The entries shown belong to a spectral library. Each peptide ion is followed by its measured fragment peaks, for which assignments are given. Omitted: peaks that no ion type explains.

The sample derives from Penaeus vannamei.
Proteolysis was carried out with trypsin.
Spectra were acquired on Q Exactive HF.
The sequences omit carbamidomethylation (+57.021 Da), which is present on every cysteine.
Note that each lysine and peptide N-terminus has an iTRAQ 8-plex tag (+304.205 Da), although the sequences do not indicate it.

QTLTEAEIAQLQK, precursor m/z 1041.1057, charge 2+
x 433.2678 y 999 ion b1 / x 451.3152 y 893 ion y1 / x 516.3049 y 148 ion b2-H2O / x 534.3161 y 309 ion b2 / x 562.3495 y 165 ion y2-NH3
x 579.3743 y 257 ion y2 / x 647.4010 y 283 ion b3 / x 692.4589 y 229 ion y3 / x 748.4485 y 188 ion b4 / x 877.4904 y 294 ion b5
x 891.5525 y 267 ion y5 / x 948.5246 y 236 ion b6 / x 1032.5974 y 153 ion prec-NH3++ / x 1077.5706 y 555 ion b7 / x 1190.6527 y 274 ion b8
x 1261.6938 y 209 ion b9 / x 1389.7477 y 164 ion b10
Match confidence: confident

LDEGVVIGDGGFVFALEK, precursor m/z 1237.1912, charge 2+
x 305.2097 y 265 ion whole tag / x 390.2978 y 123 ion a1 / x 418.2935 y 706 ion b1 / x 451.3157 y 718 ion y1 / x 533.3214 y 999 ion b2
x 580.3609 y 276 ion y2 / x 662.3661 y 318 ion b3 / x 719.3864 y 393 ion b4 / x 764.4803 y 214 ion y4 / x 790.4611 y 257 ion a5
x 818.4552 y 787 ion b5 / x 911.5500 y 194 ion y5 / x 917.5228 y 752 ion b6 / x 1030.6086 y 392 ion b7 / x 1202.6549 y 258 ion b9
x 1271.7306 y 234 ion y9 / x 1316.7030 y 112 ion b11 / x 1443.7772 y 221 ion y11 / x 1463.7689 y 103 ion b12 / x 1556.8613 y 121 ion y12
x 1562.8407 y 88 ion b13
Match confidence: confident

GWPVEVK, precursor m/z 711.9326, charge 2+
x 305.2100 y 409 ion whole tag / x 362.2308 y 999 ion b1 / x 451.3146 y 860 ion y1 / x 520.3149 y 859 ion a2 / x 548.3087 y 767 ion b2
x 550.3826 y 257 ion y2 / x 679.4266 y 191 ion y3 / x 744.4274 y 144 ion b4 / x 873.4727 y 275 ion b5 / x 875.5469 y 804 ion y5
x 972.5403 y 143 ion b6
Match confidence: confident

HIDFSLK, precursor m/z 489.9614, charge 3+
x 110.0714 y 665 ion immonium H / x 221.6381 y 598 ion b1++ / x 229.1178 y 94 ion int ID / x 278.1802 y 89 ion b2++ / x 305.2086 y 291 ion whole tag
x 335.6931 y 999 ion b3++ / x 414.2743 y 191 ion a1 / x 442.2688 y 769 ion b1 / x 443.7383 y 192 ion b5-H2O++ / x 451.3148 y 750 ion y1
x 452.7438 y 113 ion b5++ / x 564.4006 y 225 ion y2 / x 651.4317 y 167 ion y3 / x 670.3808 y 113 ion b3
Match confidence: confident

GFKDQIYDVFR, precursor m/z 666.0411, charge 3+
x 136.0758 y 357 ion immonium Y / x 158.0937 y 149 ion y1-NH3 / x 175.1188 y 999 ion y1 / x 305.1612 y 178 ion y2-NH3 / x 362.2311 y 301 ion b1
x 421.2553 y 916 ion y3 / x 471.3025 y 152 ion b3++ / x 481.3071 y 178 ion a2 / x 509.3014 y 212 ion b2 / x 528.8162 y 491 ion b4++
x 536.2850 y 171 ion y4 / x 592.8462 y 250 ion b5++ / x 699.3464 y 293 ion y5 / x 788.4354 y 408 ion b8++ / x 812.4357 y 148 ion y6
x 923.4709 y 144 ion y7-NH3 / x 940.4901 y 330 ion y7 / x 1055.5135 y 166 ion y8
Match confidence: confident

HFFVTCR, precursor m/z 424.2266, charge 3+
x 110.0715 y 999 ion immonium H / x 175.1190 y 348 ion y1 / x 221.6378 y 306 ion b1++ / x 414.2728 y 136 ion a1 / x 436.1958 y 141 ion y3
x 442.2682 y 336 ion b1 / x 535.2660 y 223 ion y4 / x 682.3331 y 259 ion y5 / x 829.4033 y 128 ion y6
Match confidence: confident